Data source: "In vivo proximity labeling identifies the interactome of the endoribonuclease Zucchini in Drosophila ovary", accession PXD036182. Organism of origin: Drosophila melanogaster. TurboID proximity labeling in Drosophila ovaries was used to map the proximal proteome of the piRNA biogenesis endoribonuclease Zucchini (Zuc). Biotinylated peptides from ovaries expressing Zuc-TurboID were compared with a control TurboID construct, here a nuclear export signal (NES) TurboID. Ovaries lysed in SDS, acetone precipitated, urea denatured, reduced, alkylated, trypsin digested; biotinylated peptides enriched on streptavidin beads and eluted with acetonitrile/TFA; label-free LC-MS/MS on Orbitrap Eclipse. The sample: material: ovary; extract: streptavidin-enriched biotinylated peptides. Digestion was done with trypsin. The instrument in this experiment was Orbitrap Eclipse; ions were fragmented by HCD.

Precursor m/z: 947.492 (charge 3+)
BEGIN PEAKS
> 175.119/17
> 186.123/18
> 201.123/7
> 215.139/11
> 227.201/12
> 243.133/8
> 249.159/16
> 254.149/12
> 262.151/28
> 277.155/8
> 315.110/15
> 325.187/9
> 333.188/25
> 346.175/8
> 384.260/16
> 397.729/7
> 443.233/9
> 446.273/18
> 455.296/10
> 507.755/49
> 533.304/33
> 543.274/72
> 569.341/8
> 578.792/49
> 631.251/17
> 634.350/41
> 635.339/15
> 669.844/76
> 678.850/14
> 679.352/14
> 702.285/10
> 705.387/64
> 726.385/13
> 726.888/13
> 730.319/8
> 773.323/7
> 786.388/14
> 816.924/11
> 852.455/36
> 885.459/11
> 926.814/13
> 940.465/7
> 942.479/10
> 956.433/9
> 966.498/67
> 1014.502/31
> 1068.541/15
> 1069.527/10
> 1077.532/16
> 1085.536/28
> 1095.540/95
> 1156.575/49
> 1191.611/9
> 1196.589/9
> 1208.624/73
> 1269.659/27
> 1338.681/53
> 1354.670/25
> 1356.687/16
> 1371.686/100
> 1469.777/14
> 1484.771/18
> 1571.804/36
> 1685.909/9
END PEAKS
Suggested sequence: K[+57.0215]VVAGGGC[+57.0215]VEAALSIYLENFATSLASR 50%; alternatively [+57.0215]-KVVAGGGC[+57.0215]VEAALSIYLENFATSLASR 35%
Same sequence; the site is what is uncertain.
Protein match: T-complex protein 1 subunit alpha (CCT1, P12613)
Protein's organism: Drosophila melanogaster
Explained peaks under the best match: 175.119 y1+, 201.123 int LS, 215.139 int LE-CO, 243.133 int LE, 249.159 int IY-CO, 262.151 y2+, 277.155 int IY, 333.188 y3+, 384.260 b3+, 443.233 b9++, 446.273 y4+, 455.296 b4+, 507.755 b10++, 533.304 y5+, 543.274 b11++, 569.341 b6+, 578.792 b12++, 634.350 y6+, 635.339 b13++, 669.844 b14-H2O++, 678.850 b14++, 679.352 b14++ iso1, 705.387 y7+, 726.385 b15-H2O++, 726.888 b15-H2O++ iso1, 786.388 b8+, 816.924 b16++, 852.455 y8+, 885.459 b9+, 966.498 y9+, 1014.502 b10+, 1068.541 b20++, 1077.532 y10-H2O+, 1085.536 b11+, 1095.540 y10+, 1156.575 b12+, 1208.624 y11+, 1269.659 b13+, 1338.681 b14-H2O+, 1354.670 y12-NH3+, 1356.687 b14+, 1371.686 y12+, 1469.777 b15+, 1484.771 y13+, 1571.804 y14+